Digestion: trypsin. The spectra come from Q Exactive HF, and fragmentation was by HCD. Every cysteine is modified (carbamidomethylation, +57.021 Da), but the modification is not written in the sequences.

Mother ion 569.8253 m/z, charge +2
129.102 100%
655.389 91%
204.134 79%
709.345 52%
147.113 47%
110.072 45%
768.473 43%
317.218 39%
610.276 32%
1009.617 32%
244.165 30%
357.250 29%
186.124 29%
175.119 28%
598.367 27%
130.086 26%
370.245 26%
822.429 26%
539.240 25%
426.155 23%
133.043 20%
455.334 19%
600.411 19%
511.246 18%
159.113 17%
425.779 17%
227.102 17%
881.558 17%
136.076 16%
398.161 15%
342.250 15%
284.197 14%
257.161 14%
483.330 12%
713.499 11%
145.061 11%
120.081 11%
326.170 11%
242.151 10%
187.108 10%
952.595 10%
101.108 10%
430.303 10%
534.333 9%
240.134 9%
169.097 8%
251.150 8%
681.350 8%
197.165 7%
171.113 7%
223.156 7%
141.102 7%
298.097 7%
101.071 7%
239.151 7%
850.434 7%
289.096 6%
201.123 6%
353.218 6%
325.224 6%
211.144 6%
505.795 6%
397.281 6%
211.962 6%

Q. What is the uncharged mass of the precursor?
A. Result 1137.636 Da; calc: (m/z − 1.00728) × 2.

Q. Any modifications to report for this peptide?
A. No, none to report.

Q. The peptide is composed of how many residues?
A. 11 residues long.

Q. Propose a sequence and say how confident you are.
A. AGCHIAVILGK [secure, 99%]

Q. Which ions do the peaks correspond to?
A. 129.102 -> y1-H2O, 204.134 -> y2, 709.345 -> b7, 147.113 -> y1, 110.072 -> H immonium, 317.218 -> y3, 610.276 -> b6, 357.250 -> y7 2+, 186.124 -> y2-H2O, 130.086 -> y1-NH3, 822.429 -> b8, 539.240 -> b5, 426.155 -> b4, 133.043 -> C(cam) immonium, 600.411 -> y6, 511.246 -> a5, 425.779 -> y8 2+, 398.161 -> a4, 284.197 -> int. IAV, 187.108 -> y2-NH3, 101.108 -> K immonium, 430.303 -> y4, 681.350 -> a7, 101.071 -> a2, 289.096 -> b3, 505.795 -> y9 2+, 397.281 -> int. IAVI

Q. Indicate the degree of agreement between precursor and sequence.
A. Theoretical m/z = 569.8237, thus error = +2.8 ppm.